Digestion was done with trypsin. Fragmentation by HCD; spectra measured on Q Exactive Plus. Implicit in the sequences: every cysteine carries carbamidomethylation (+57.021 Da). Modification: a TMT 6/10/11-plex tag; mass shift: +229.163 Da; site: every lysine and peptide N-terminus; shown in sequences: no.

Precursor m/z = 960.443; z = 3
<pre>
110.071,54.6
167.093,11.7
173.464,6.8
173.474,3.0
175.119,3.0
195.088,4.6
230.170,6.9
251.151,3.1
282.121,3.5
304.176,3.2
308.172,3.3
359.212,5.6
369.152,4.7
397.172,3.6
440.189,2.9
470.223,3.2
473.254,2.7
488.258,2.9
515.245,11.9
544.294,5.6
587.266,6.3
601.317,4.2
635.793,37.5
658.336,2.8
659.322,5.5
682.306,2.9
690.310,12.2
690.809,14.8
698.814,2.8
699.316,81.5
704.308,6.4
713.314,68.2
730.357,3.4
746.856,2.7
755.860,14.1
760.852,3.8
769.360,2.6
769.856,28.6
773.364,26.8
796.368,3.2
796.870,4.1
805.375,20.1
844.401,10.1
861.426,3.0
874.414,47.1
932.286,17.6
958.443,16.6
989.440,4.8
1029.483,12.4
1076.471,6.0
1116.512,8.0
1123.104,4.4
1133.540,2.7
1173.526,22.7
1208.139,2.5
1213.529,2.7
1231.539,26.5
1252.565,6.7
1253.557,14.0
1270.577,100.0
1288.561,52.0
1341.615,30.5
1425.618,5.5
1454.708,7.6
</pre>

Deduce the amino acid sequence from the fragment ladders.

The 3+ precursor ion, m/z 960.443, has neutral mass 2878.307 Da.

y series, C-terminal residue first, counted from water plus a proton (19.018):
y1 175.119: +156.101 = R
y 488.258: +313.139 = a gap (residues unknown)
y 659.322: +171.064 = maybe G + N; order not shown
y 730.357: +71.035 = A
y 874.414: +144.057 = maybe G + S; order not shown
y 989.440: +115.026 = D
y 1076.471: +87.031 = S
y 1173.526: +97.055 = P
y 1270.577: +97.051 = P
y 1341.615: +71.038 = A
y 1454.708: +113.093 = L/I
How far from the last y ion to MH+? 1424.61 = a gap (residues unknown)

Here is the b series, read from the N-terminus and starting from a proton (1.007):
b1 359.212: +358.205 = E with the terminal +229.16
b 473.254: +114.042 = a mass that would fit N, or G + G
b 544.294: +71.040 = A
b 601.317: +57.023 = G
b 658.336: +57.019 = G
b 773.364: +115.028 = D
b 844.401: +71.037 = A
b 958.443: +114.042 = N
b 1029.483: +71.040 = A
b 1116.512: +87.029 = S
b 1231.539: +115.027 = D
b 1288.561: +57.022 = G
b 1425.618: +137.057 = H

Sequence with mass gaps: E[gap 114.042]AGGDANASDGHLAPPSD[gap 144.057]A[gap 171.064][gap 313.139]R. Leu and Ile weigh the same, so both are written L.

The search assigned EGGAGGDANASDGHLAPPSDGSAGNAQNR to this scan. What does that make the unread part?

GG accounts for the 114.042 gap (calc. 114.043).
GS accounts for the 144.057 gap (calc. 144.053).
GN accounts for the 171.064 gap (calc. 171.064).
AQN accounts for the 313.139 gap (calc. 313.139).
Whole peptide: calculated 2878.303 Da, measured 2878.307.

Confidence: almost certain
Fragment assignments: y13 = 1270.577, b14 2+ = 713.314, imm. H = 110.071, b13 = 1288.561, y9 = 874.414, y13 2+ = 635.793, y14 = 1341.615, b15 2+ = 769.856, b7 = 773.364, b12 = 1231.539, y12 = 1173.526, b16 2+ = 805.375, b9 = 958.443, y13-NH3 = 1253.557, b10 = 1029.483, internal-GH-CO = 167.093, b8 = 844.401, b11 = 1116.512, y15 = 1454.708, intact tag = 230.170, y13-H2O = 1252.565, b14-H2O 2+ = 704.308, y12 2+ = 587.266, y11 = 1076.471, b1 = 359.212, b4 = 544.294, b14 = 1425.618, y6 = 659.322, y10 = 989.440, internal-GH = 195.088, b5 = 601.317, b15-H2O 2+ = 760.852, internal-PPSD = 397.172, y7 = 730.357, internal-GHL = 308.172, internal-HL = 251.151, y1 = 175.119, y4 = 488.258, b6 = 658.336, b12-H2O = 1213.529, b3 = 473.254